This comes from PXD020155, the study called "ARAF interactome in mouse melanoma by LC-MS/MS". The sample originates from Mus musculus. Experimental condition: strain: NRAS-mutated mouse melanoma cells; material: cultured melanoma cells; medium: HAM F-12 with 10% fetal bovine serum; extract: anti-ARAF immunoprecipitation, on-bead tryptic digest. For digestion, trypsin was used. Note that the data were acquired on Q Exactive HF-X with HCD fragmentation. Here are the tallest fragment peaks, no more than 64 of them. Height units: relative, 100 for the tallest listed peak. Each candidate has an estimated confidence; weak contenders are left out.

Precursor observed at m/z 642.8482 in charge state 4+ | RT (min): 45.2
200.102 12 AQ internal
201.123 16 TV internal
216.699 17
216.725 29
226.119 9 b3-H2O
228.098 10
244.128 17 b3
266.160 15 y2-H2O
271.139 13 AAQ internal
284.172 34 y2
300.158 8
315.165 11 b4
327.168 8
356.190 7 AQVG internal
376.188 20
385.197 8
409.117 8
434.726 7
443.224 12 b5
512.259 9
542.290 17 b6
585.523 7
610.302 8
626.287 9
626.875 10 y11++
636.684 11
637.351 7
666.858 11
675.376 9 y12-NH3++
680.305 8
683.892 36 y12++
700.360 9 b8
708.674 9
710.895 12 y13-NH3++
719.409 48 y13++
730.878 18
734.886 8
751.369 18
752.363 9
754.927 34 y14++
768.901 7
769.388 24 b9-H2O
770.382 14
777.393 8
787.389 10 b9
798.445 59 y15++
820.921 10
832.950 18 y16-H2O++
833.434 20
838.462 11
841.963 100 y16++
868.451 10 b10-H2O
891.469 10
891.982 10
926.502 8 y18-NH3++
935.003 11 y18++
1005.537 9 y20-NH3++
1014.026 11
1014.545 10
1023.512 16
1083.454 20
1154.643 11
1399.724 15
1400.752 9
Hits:
  TAAAQVGTSVSSAANTSTRPIITVHK (confidence 0.99)
Monoisotopic mass: 2567.3667 Da
Precursor mass error: -1.2 ppm
Intensity explained: 57%
Cleavages seen: 13 of 25
Source protein: Host cell factor 1 (Hcfc1, Q61191)
Location: 612-637
Species: Mus musculus
Observed mass: 2567.364 Da